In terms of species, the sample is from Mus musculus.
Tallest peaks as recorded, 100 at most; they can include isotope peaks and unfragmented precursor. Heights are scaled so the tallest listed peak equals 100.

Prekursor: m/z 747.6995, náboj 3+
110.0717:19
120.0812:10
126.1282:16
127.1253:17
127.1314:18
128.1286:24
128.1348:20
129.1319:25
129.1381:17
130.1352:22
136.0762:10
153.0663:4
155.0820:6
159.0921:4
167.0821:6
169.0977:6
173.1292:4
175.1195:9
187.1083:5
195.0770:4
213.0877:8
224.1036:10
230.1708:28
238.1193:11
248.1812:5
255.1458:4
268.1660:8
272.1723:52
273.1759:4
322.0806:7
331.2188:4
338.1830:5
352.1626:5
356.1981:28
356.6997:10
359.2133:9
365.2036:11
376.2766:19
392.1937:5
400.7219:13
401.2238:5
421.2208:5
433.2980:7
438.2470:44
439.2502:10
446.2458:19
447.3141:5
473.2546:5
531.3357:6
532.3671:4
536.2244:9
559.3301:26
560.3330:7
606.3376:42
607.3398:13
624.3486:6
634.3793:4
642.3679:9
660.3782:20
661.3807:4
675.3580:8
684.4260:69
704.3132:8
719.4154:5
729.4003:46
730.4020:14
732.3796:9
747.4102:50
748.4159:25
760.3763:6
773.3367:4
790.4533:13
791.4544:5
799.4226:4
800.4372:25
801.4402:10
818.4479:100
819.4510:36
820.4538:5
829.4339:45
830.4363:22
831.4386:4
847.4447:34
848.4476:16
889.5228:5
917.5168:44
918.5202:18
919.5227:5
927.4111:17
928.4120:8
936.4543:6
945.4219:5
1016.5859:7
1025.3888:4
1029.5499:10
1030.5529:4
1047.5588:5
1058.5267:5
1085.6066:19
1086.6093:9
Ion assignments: {"175.1195": "y(1)", "272.1723": "y(2)", "536.2244": "y(4)", "704.3132": "y(6)", "1025.3888": "y(9)", "359.2133": "b(1)", "446.2458": "b(2)", "559.3301": "b(3)", "660.3782": "b(4)", "818.4479": "b(6)", "917.5168": "b(7)", "1016.5859": "b(8)", "255.1458": "y(2)-NH3", "438.2470": "y(4)-H3PO4", "606.3376": "y(6)-H3PO4", "773.3367": "y(7)-H3PO4", "927.4111": "y(9)-H3PO4", "642.3679": "b(4)-H2O", "729.4003": "b(5)-H2O", "800.4372": "b(6)-H2O", "1085.6066": "b(9)-H2O", "331.2188": "a(1)", "531.3357": "a(3)", "790.4533": "a(6)", "889.5228": "a(7)", "155.0820": "internal-PG", "169.0977": "internal-PA", "187.1083": "internal-VS", "268.1660": "internal-LPG", "322.0806": "internal-PGS[Phospho]", "230.1708": "intact tag", "126.1282": "reporter", "127.1253": "reporter", "127.1314": "reporter", "128.1286": "reporter", "128.1348": "reporter", "129.1319": "reporter", "129.1381": "reporter", "130.1352": "reporter", "273.1759": "y(2) isotope", "439.2502": "y(4)-H3PO4 isotope", "560.3330": "b(3) isotope", "607.3398": "y(6)-H3PO4 isotope", "661.3807": "b(4) isotope", "730.4020": "b(5)-H2O isotope", "791.4544": "a(6) isotope", "801.4402": "b(6)-H2O isotope", "819.4510": "b(6) isotope", "820.4538": "b(6) 2nd isotope", "918.5202": "b(7) isotope", "919.5227": "b(7) 2nd isotope", "928.4120": "y(9)-H3PO4 isotope", "1086.6093": "b(9)-H2O isotope"}
Top hit: [TMT6plex]-ESITSAVVSLPGS[Phospho]PAPS[Phospho]PR 0.90 or [TMT6plex]-ESITSAVVS[Phospho]LPGSPAPS[Phospho]PR 0.10
Elemental formula: C88[13C]4H156N23[15N]O36P2 | Monoisotopic mass: 2240.0694 Da | Mass error: +3.2 ppm | Protein: Formin-2 (Fmn2, Q9JL04) | Measured neutral mass: 2240.077 Da